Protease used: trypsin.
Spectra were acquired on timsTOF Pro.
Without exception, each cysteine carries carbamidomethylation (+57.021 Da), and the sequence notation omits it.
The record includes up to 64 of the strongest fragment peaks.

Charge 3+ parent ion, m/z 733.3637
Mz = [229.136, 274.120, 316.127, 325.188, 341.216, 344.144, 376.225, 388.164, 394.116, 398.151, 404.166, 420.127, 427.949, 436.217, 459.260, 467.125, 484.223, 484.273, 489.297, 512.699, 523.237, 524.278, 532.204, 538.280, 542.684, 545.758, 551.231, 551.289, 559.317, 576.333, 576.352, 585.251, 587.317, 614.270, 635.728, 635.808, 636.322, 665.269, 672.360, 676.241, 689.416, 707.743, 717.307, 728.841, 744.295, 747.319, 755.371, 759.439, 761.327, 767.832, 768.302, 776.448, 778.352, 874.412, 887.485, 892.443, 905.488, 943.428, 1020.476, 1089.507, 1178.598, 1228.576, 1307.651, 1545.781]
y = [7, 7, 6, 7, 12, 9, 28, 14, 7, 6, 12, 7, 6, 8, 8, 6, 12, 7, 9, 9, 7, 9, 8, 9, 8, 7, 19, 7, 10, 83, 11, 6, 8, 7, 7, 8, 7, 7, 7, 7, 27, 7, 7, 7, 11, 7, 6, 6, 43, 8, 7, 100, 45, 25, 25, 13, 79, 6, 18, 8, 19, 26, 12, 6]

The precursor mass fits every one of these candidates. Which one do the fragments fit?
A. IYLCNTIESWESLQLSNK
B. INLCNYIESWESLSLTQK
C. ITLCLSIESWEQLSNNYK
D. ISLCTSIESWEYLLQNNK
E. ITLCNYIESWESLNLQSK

Which one? B, INLCNYIESWESLSLTQK. The matched b and y ions number 0 for A, 10 for B, 0 for C, 0 for D and 0 for E.

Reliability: 0.99
Fragment annotation:
mz,ion
274.120,int(LC)
316.127,int(WE)
341.216,b_3
388.164,int(NLC)
484.223,b_4-NH3
489.297,y_4
532.204,int(ESWE)
576.333,y_5
689.416,y_6
761.327,b_6-NH3
776.448,y_7
778.352,b_6
874.412,b_7-NH3
887.485,y_8-H2O
905.488,y_8
1020.476,b_8
1089.507,b_9-H2O
1178.598,y_10
1307.651,y_11